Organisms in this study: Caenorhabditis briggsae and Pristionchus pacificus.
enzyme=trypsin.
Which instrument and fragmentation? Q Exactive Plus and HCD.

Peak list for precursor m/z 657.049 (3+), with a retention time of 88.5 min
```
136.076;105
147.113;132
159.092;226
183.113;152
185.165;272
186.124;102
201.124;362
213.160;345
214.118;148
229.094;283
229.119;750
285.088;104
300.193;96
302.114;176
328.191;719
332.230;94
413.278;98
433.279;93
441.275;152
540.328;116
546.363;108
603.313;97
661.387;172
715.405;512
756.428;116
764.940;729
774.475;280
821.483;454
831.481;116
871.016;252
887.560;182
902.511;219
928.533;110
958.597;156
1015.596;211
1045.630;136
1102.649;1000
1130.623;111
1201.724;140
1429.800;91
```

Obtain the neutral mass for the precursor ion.
It is 1968.125 Da, since (m/z − 1.00728) × 3 gives that value.

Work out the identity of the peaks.
1102.649: y11
229.119: b2
764.940: y15^2
328.191: b3
715.405: y14^2
821.483: y16^2
201.124: a2
213.160: VL internal
229.094: NN internal
774.475: y7
185.165: VL-28 internal
871.016: y17^2
887.560: y8
661.387: y6
958.597: y9
441.275: b4
214.118: VN internal
1201.724: y12
1045.630: y10
147.113: y1
756.428: y15-17^2
928.533: y18^2
546.363: y5
186.124: GK internal
413.278: a4
300.193: a3
332.230: y3
433.279: y4
1429.800: y14

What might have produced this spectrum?
LDVLVNNVGSAIIDLTGKK 99%

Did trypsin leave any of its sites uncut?
1, located after K18.